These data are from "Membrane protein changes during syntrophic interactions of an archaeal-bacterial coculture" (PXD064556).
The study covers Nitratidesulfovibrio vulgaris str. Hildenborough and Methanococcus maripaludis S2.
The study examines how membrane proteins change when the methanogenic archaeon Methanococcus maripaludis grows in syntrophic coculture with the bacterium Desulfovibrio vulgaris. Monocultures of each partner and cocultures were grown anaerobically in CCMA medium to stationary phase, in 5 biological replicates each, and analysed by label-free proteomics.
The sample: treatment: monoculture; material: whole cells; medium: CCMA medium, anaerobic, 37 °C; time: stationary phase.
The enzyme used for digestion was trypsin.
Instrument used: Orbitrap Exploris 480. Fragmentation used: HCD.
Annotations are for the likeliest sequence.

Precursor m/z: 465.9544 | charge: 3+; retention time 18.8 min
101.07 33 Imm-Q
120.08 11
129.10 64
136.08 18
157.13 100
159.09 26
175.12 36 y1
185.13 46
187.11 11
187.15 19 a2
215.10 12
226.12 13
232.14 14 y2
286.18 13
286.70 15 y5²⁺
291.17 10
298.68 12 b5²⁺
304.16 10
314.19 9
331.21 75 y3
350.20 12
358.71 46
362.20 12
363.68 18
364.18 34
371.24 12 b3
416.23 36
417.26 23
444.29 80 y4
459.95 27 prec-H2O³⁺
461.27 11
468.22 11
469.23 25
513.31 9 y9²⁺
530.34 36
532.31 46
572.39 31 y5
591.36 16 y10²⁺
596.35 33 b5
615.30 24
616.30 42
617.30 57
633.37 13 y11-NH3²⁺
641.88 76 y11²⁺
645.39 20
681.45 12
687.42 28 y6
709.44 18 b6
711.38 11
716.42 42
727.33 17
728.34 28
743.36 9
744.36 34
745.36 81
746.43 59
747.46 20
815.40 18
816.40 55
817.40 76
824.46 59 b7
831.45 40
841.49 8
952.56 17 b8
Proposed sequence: LTRPQLDKIVGR, confident
Chemical formula: C61H110N20O17
Calculated monoisotopic mass: 1394.8358 Da
Mass error: +4.0 ppm
Share of listed intensity explained: 32%
Backbone bonds with an ion: 10 of 11
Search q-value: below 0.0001
Protein match: Flagella accessory protein D (flaD, Q6LWN9)
Organism: Methanococcus maripaludis
Measured neutral mass: 1394.841 Da
Likely interfering peptide: AITIAVASGK, 2+, precursor 465.79. Ions: b2 = 185.13, b3 = 286.18, y3 = 291.17, y4 = 362.20, y5 = 461.27, y6 = 532.31, y7 = 645.39